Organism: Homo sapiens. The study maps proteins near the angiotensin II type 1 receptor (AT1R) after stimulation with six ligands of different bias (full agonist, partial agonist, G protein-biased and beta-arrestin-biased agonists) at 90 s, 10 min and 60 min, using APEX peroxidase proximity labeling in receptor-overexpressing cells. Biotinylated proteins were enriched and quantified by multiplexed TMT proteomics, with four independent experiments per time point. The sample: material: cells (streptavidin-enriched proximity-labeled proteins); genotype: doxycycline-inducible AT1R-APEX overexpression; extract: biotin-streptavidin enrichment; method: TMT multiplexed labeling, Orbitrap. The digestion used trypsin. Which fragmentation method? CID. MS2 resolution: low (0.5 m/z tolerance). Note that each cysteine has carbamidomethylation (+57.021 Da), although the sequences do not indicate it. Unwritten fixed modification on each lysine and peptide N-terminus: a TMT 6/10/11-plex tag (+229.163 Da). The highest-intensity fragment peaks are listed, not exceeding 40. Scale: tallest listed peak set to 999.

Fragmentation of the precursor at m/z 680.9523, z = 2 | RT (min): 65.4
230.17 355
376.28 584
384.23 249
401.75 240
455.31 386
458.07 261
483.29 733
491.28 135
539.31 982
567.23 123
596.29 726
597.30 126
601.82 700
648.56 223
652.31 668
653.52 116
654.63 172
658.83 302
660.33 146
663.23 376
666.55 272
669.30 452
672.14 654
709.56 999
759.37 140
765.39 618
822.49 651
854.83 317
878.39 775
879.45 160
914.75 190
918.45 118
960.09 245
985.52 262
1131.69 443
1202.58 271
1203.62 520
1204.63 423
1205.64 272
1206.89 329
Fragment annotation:
376.28 → y1
539.31 → y2
652.31 → y3
765.39 → y4
878.39 → y5
384.23 → b2
483.29 → b3
596.29 → b4
822.49 → b6
985.52 → b7
455.31 → a3
672.14 → precursor-H2O++
597.30 → b4 isotope
879.45 → y5 isotope
Peptide: PGVLLIYK
Certainty: very strong, 99%
Formula: C61[13C]8H115N11[15N]2O14
Cleavages seen: 6 of 7
Precursor neutral mass: 1359.890 Da
Residues the ladder does not order: P1-G2